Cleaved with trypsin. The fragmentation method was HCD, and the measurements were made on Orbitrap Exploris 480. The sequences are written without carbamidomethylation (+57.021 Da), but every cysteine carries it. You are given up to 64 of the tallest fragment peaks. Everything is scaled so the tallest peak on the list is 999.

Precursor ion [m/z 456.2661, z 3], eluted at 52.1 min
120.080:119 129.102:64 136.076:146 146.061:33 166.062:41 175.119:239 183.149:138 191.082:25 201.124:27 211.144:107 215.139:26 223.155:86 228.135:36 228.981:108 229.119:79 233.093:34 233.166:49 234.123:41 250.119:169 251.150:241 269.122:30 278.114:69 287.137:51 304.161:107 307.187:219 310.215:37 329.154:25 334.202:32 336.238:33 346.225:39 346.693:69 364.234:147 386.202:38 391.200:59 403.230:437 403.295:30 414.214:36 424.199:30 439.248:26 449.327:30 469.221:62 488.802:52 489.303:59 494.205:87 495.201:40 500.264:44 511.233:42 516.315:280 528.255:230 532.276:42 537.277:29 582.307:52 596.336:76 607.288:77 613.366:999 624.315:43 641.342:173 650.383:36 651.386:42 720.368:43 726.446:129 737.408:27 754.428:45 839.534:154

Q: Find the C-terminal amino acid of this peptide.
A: The residue is arginine (R).

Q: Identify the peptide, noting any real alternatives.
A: NYIHLIPLVER
Confidence: 0.99

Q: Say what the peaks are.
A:
ion	m/z
y1+	175.119
y2+	304.161
y3+	403.230
y4+	516.315
y5+	613.366
y5++	307.187
y6+	726.446
y7+	839.534
y8++	488.802
b2+	278.114
b3+	391.200
b4+	528.255
b5+	641.342
b6+	754.428
y2-NH3+	287.137
y3-NH3+	386.202
y5-NH3+	596.336
b4-NH3+	511.233
b5-NH3+	624.315
b6-NH3+	737.408
a2+	250.119
a4+	500.264
int IP-CO	183.149
int VE-CO	201.124
int IP	211.144
int IH-CO	223.155
int VE	229.119
int IH	251.150
int PLV	310.215
int IHL	364.234
int YIH	414.214
imm(Y)	136.076
y8++ 13C	489.303